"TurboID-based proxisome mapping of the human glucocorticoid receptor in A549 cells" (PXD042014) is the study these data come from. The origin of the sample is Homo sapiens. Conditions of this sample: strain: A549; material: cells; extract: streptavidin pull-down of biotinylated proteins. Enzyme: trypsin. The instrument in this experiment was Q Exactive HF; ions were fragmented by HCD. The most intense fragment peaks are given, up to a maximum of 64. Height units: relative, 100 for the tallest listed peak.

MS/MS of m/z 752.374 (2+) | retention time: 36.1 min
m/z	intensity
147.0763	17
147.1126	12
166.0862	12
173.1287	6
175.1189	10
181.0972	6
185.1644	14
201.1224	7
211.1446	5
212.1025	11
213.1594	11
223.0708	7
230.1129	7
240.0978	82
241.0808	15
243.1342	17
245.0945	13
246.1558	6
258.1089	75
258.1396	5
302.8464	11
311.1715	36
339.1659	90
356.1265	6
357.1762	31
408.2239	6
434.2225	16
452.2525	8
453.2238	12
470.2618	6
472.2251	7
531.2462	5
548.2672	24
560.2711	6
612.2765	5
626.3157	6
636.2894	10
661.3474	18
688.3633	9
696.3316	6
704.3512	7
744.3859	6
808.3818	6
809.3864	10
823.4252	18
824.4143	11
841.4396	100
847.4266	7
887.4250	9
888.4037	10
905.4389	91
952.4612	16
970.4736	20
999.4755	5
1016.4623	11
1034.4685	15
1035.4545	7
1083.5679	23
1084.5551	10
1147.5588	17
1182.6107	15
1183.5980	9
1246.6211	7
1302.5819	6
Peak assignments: 147.1126 -> y1; 434.2225 -> y4; 548.2672 -> y5; 661.3474 -> y6; 808.3818 -> y7; 905.4389 -> y8; 453.2238 -> y8^2; 1034.4685 -> y9; 1147.5588 -> y10; 1246.6211 -> y11; 258.1089 -> b2; 357.1762 -> b3; 470.2618 -> b4; 531.2462 -> y5-NH3; 744.3859 -> y7-CH4SO; 841.4396 -> y8-CH4SO; 887.4250 -> y8-H2O; 888.4037 -> y8-NH3; 1016.4623 -> y9-H2O; 1083.5679 -> y10-CH4SO; 240.0978 -> b2-H2O; 241.0808 -> b2-NH3; 339.1659 -> b3-H2O; 452.2525 -> b4-H2O; 230.1129 -> a2; 185.1644 -> int VL-CO; 213.1594 -> int VL; 243.1342 -> int LE; 245.0945 -> int PM[Oxidation]; 472.2251 -> int PM[Oxidation]LN
Candidates:
1) EQVLEPM[Oxidation]LNGTEK, probability 99%
PTMs: oxidation on M7
Molecular formula: C63H106N16O24S
Intensity explained: 70%
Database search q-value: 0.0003
Protein's organism: Homo sapiens
Measured neutral mass: 1502.733 Da